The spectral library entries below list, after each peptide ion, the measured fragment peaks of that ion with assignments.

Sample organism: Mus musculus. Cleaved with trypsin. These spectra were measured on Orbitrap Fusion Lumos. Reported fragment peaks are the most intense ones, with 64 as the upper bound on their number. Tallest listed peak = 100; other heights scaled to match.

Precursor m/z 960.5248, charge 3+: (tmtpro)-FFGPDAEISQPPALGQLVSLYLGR
```text
110.07 | 5
120.08 | 30 (immonium F)
136.08 | 14 (immonium Y)
141.10 | 6 (int PA-CO)
165.10 | 6
169.10 | 8 (int PA)
175.12 | 11 (y1)
181.58 | 12
183.15 | 9
195.11 | 7 (int PP)
197.13 | 6
199.11 | 9
201.12 | 6 (int IS)
211.14 | 5
213.09 | 14 (int PD)
216.10 | 7 (int SQ)
227.10 | 23
230.17 | 11
232.14 | 7 (y2)
259.11 | 5
266.15 | 13 (int PPA)
270.11 | 12 (int GPD)
276.13 | 6
282.18 | 6 (int PAL)
305.21 | 19 (cleaved tag)
323.22 | 6
379.23 | 9 (int PPAL)
388.29 | 6
390.17 | 14
404.28 | 8
417.18 | 8 (int FGPD)
418.30 | 5
424.29 | 10 (a1)
451.32 | 40
452.28 | 57 (b1)
508.29 | 7 (y4)
519.31 | 15
522.35 | 8
564.40 | 13
599.35 | 40 (b2)
656.37 | 55 (b3)
659.41 | 7
672.37 | 6
677.49 | 6
708.40 | 13 (y6)
774.54 | 25
787.39 | 6
807.47 | 13 (y7)
868.45 | 67 (b5)
920.55 | 6 (y8)
921.56 | 7 (y8 isotope)
939.49 | 23 (b6)
1017.45 | 21
1040.53 | 8 (a7)
1068.53 | 54 (b7)
1105.63 | 42 (y10)
1181.61 | 9 (b8)
1219.72 | 18
1245.56 | 27
1289.76 | 9 (y12)
1358.64 | 5
1386.81 | 47 (y13)
1466.83 | 12 (y14-NH3)
1483.86 | 100 (y14)
```
Estimated confidence: 99%

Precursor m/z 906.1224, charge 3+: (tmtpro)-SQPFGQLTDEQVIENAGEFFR
```text
110.07 | 42
120.08 | 26 (immonium F)
136.08 | 10
158.09 | 9 (y1-NH3)
159.09 | 12
175.12 | 30 (y1)
186.09 | 8
187.07 | 7
215.14 | 8
217.08 | 8
217.13 | 11
227.10 | 9
228.13 | 9
230.17 | 38
232.18 | 7
243.13 | 12
245.08 | 11
258.11 | 10 (int AGE)
266.15 | 9
283.10 | 8
305.21 | 31 (cleaved tag)
309.18 | 10
323.22 | 15
388.29 | 11
392.25 | 20 (b1)
413.25 | 7
418.30 | 15
420.24 | 31
428.23 | 20
430.21 | 11 (int QPFG)
451.32 | 37
465.33 | 12
469.26 | 14 (y3)
475.32 | 7
481.26 | 9
492.31 | 8 (a2)
502.29 | 16 (b2-H2O)
520.30 | 100 (b2)
533.32 | 15
591.83 | 7
604.36 | 54
647.40 | 7
655.32 | 16 (y5)
719.39 | 30
736.43 | 9 (a4)
741.42 | 47
764.42 | 19 (b4)
809.36 | 10
821.44 | 20 (b5)
840.40 | 39 (y7)
848.43 | 50
949.50 | 42 (b6)
961.51 | 15
969.44 | 32 (y8)
977.54 | 8
1032.55 | 25
1062.59 | 11 (b7)
1066.55 | 12
1082.52 | 69 (y9)
1083.57 | 54
1145.64 | 7 (b8-H2O)
1181.59 | 22 (y10)
1309.64 | 14 (y11)
2298.11 | 15
```
Estimated confidence: 99%

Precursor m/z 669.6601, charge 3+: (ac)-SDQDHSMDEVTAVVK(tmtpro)
```text
110.07 | 18 (immonium H)
120.08 | 14
136.08 | 16
175.12 | 15
183.11 | 8
183.15 | 7
200.14 | 7
213.09 | 7
230.17 | 46
232.18 | 7
245.08 | 5 (b2)
274.69 | 6
305.21 | 74 (cleaved tag)
308.17 | 6
321.21 | 33
323.22 | 15
376.25 | 10
388.29 | 49
406.26 | 10
433.27 | 5
434.26 | 37
450.32 | 6
451.32 | 100 (y1)
461.30 | 8
546.36 | 18
547.34 | 14
548.37 | 40
550.39 | 46 (y2)
555.23 | 8
564.40 | 8
577.34 | 6
605.34 | 10
617.39 | 7
618.38 | 6
625.22 | 16 (b5)
633.32 | 7
633.39 | 7
636.31 | 8
647.37 | 7
649.46 | 11 (y3)
676.37 | 38
693.34 | 13
705.41 | 8
707.37 | 6
712.25 | 14 (b6)
764.41 | 9
789.46 | 17
790.52 | 13
792.40 | 16
825.28 | 7 (b7-H2O)
835.59 | 6
843.29 | 10 (b7)
860.49 | 8
877.46 | 5
958.32 | 43 (b8)
1059.37 | 6 (a9)
1087.36 | 59 (b9)
1178.72 | 6
1183.72 | 38
1186.43 | 7 (b10)
1269.47 | 13 (b11-H2O)
1338.84 | 11
1371.65 | 11
1694.87 | 7
```
Estimated confidence: 99%

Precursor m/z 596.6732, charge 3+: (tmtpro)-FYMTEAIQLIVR
```text
120.08 | 9 (immonium F)
136.08 | 27 (immonium Y)
157.13 | 6
175.12 | 25 (y1)
197.13 | 4
199.18 | 3
203.10 | 4 (int TE-CO)
213.09 | 6 (int TE-H2O)
214.15 | 4 (int IQ-CO)
215.08 | 8
230.17 | 9
231.10 | 9 (int TE)
242.15 | 14 (int IQ)
257.16 | 9 (y2-NH3)
302.13 | 4 (int TEA)
305.21 | 14 (cleaved tag)
313.19 | 6 (int AIQ)
355.21 | 3
355.23 | 10 (int IQL)
370.24 | 4 (y3-NH3)
378.15 | 4
381.13 | 6
387.27 | 21 (y3)
388.29 | 4
418.30 | 14
424.29 | 11 (a1)
426.27 | 4 (int AIQL)
451.32 | 41
452.28 | 63 (b1)
468.28 | 5
500.35 | 38 (y4)
546.36 | 40
564.40 | 45
587.35 | 16 (a2)
610.40 | 13
611.39 | 13 (y5-NH3)
614.34 | 5
615.35 | 100 (b2)
628.41 | 74 (y5)
663.47 | 6
681.42 | 6
709.42 | 69
718.39 | 8 (a3)
741.50 | 49 (y6)
746.39 | 53 (b3)
750.50 | 6
795.51 | 6 (y7-NH3)
803.41 | 4
812.53 | 51 (y7)
822.50 | 17
823.51 | 33
829.42 | 59 (b4-H2O)
847.43 | 23 (b4)
930.47 | 10
936.59 | 4
941.58 | 27 (y8)
948.48 | 4 (a5)
958.46 | 23 (b5-H2O)
976.47 | 26 (b5)
1042.62 | 21 (y9)
1047.51 | 29 (b6)
1088.65 | 3
1106.66 | 4
1462.78 | 4
```
Estimated confidence: 99%